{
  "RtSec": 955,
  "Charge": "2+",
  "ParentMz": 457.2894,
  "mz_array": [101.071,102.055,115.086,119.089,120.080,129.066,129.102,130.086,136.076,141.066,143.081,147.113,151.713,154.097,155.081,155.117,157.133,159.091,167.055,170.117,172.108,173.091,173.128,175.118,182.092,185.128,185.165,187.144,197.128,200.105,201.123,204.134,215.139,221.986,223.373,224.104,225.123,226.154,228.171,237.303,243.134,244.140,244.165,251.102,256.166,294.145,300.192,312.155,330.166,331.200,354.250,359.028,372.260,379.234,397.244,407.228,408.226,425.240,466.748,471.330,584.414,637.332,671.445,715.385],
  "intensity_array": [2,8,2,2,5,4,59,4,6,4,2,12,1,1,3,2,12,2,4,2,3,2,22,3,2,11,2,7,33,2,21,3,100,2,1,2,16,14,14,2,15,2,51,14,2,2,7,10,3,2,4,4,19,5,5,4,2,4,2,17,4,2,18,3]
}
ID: ELSLVKPK
Certainty: 0.99
Alternative assignments: none close
Mods: none
Molecular formula: C42H76N10O12
Precursor error: -0.2 ppm
Backbone bonds with an ion: 6 of 7
Order taken from the database: E1-L2
Matched peaks: 102.06 [a_1] | 129.10 [y_1-H2O] | 130.09 [y_1-NH3] | 147.11 [y_1] | 173.13 [int. LS-CO] | 201.12 [int. LS] | 215.14 [a_2] | 225.12 [b_2-H2O] | 226.15 [y_2-H2O] | 228.17 [int. VK] | 243.13 [b_2] | 244.17 [y_2] | 300.19 [int. SLV] | 312.16 [b_3-H2O] | 330.17 [b_3] | 354.25 [y_3-H2O] | 372.26 [y_3] | 425.24 [b_4-H2O] | 471.33 [y_4] | 584.41 [y_5] | 671.45 [y_6]

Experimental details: organism=Xenopus laevis. The sample: material: egg extract replicating chromatin; fraction: band 06. Peptides were generated by digestion with trypsin. Instrument | Orbitrap Fusion Lumos.